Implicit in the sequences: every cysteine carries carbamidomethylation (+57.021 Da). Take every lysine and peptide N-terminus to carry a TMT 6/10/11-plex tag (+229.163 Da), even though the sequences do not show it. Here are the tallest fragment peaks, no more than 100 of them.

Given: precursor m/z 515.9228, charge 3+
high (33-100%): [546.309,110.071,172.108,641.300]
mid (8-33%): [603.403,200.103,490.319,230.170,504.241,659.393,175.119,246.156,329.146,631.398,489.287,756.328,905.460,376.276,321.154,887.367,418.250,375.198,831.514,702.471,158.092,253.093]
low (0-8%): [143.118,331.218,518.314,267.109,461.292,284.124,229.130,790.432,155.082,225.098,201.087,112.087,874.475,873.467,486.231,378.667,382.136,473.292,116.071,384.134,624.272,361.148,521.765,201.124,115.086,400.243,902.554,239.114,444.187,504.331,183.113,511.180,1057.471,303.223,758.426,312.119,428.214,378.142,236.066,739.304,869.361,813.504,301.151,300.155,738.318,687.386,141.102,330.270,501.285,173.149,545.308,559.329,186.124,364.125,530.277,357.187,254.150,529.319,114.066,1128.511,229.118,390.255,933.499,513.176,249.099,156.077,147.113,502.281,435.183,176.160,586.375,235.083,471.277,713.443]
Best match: TSAGIMDHEEAR
ID confidence: high
Modified residues: only the fixed ones | Elemental formula: C60[13C]4H105N18[15N]O23S | Theoretical neutral mass: 1544.7456 Da | Matched intensity: 66% | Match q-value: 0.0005 | Organism: Homo sapiens | Measured neutral mass: 1544.747 Da | Peptide ends: one end was not made by the enzyme
Fragment assignments: immonium H (110.071), immonium R-NH3 (112.087), y1-NH3 (158.092), y1 (175.119), internal-EA (201.087), internal-DH-CO (225.098), y2-NH3 (229.130), intact tag (230.170), internal-HE-CO (239.114), y2 (246.156), internal-HE-H2O (249.099), internal-DH (253.093), internal-HE (267.109), a1 (303.223), y5²⁺ (321.154), b1 (331.218), y3-H2O (357.187), internal-DHE-H2O (364.125), y3 (375.198), y6²⁺ (378.667), internal-DHE (382.136), internal-MDH (384.134), a2 (390.255), b2-H2O (400.243), b2 (418.250), y7-H2O²⁺ (435.183), y7²⁺ (444.187), a3 (461.292), b3-H2O (471.277), y4-H2O (486.231), b3 (489.287), y4 (504.241), internal-DHEE (511.180), internal-MDHE (513.176), a4 (518.314), b8²⁺ (521.765), b4 (546.309), y5-NH3 (624.272), a5 (631.398), y5 (641.300), b5 (659.393), y6-H2O (738.318), y6-NH3 (739.304), y6 (756.328), b6 (790.432), y7-H2O (869.361), y7 (887.367), b7 (905.460), y9 (1057.471), y10 (1128.511)

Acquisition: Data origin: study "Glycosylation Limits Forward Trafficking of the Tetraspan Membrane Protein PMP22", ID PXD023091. Taxon: Homo sapiens. Proteins were cut into peptides with trypsin. Which fragmentation method? HCD.